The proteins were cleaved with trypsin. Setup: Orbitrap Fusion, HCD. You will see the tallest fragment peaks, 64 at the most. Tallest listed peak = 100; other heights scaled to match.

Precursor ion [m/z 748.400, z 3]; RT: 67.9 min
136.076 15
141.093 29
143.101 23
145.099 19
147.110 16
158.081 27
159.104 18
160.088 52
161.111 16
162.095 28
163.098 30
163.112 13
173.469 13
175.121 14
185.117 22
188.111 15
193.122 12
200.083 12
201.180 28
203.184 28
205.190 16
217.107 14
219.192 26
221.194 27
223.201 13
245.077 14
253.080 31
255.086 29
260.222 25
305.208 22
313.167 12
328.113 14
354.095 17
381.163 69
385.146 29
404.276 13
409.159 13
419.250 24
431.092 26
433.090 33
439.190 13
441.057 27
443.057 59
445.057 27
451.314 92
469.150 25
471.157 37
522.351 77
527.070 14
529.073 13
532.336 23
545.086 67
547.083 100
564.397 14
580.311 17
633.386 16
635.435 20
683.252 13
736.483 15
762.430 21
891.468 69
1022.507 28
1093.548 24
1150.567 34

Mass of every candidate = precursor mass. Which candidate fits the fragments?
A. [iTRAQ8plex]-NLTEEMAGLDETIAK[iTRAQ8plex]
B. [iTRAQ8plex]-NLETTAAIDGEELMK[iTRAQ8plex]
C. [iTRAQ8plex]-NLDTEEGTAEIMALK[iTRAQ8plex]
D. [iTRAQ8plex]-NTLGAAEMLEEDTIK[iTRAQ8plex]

A
Tally of matched b and y ions: 12 for A, 4 for B, 5 for C and 4 for D.

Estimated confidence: 99%
Labelled peaks: 451.314 = y1; 522.351 = y2; 635.435 = y3; 736.483 = y4; 419.250 = b1; 532.336 = b2; 633.386 = b3; 762.430 = b4; 891.468 = b5; 1022.507 = b6; 1093.548 = b7; 1150.567 = b8